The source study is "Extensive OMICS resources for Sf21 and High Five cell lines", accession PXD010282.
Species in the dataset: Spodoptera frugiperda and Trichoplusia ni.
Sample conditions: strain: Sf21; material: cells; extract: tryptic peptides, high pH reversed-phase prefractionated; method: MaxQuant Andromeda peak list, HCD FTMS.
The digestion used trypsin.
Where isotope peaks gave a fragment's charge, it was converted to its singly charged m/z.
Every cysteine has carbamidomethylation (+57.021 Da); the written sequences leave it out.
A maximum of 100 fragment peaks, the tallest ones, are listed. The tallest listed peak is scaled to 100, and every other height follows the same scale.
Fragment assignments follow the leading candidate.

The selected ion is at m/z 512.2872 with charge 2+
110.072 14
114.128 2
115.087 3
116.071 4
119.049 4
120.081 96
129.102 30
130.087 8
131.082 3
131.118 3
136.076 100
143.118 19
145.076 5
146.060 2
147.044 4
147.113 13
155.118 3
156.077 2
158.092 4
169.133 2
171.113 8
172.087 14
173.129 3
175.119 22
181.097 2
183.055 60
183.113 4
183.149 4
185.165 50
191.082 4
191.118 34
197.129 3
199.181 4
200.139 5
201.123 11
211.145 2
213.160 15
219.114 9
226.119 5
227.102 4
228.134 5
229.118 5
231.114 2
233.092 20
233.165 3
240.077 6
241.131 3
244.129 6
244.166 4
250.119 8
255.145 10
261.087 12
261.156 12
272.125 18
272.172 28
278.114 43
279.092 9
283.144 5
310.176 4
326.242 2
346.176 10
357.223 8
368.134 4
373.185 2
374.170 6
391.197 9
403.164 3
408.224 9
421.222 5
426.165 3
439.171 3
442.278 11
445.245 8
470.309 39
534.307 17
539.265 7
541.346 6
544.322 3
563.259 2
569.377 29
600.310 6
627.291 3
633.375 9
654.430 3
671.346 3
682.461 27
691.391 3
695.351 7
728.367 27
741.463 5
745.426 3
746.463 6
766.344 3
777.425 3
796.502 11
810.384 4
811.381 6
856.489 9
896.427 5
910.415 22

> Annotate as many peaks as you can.
175.119,y1 +R
421.222,y3 +VM(+15.99)
534.307,y4 +L
633.375,y5 +V
746.463,y6 +L
278.114,b2 +YN
391.197,b3 +L
158.092,y1-NH3
357.223,y3-CH4SO
470.309,y4-CH4SO
569.377,y5-CH4SO
682.461,y6-CH4SO
796.502,y7-CH4SO
261.087,b2-NH3
373.185,b3-H2O
374.170,b3-NH3
250.119,a2
326.242,LVL internal
136.076,imm Y

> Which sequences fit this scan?
YNLVLVM(+15.99)R
Certainty: 99%

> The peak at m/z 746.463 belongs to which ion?
m/z 746.463 is y6: the last 6 residues (LVLVMR), charge 1+.